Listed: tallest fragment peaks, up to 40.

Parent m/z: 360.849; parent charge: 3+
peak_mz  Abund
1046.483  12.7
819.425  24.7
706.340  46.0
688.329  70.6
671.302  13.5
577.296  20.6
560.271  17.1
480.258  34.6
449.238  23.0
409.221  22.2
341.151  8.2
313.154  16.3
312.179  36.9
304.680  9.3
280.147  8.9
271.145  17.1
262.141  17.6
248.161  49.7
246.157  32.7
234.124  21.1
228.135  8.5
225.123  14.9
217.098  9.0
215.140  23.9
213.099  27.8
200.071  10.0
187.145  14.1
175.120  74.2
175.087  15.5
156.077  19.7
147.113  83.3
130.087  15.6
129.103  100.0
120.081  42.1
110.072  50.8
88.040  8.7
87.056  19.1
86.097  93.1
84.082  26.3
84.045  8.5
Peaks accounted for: immonium E-H2O 84.045 | immonium L/I 86.097 | a1 87.056 | immonium H 110.072 | immonium F 120.081 | y1 175.120 | y3^2 225.123 | a2 234.124 | y2 312.179 | y3 449.238 | y4-NH3 560.271 | y4 577.296 | y5-H2O 688.329 | y5 706.340 | y6 819.425
Peptide: NFIEQHHR
How sure: high
Chemical formula: C47H69N17O13
Intensity explained: 48%
Bond coverage: 6 of 7
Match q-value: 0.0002
Measured neutral mass: 1079.525 Da

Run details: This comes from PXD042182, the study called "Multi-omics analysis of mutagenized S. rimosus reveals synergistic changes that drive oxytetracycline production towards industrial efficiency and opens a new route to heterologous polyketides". Biological source: Streptomyces rimosus subsp. rimosus. Recorded for this sample: material: cells. Proteins were digested with trypsin. These spectra were measured on Q Exactive HF. Where isotope peaks gave a fragment's charge, it was converted to its singly charged m/z.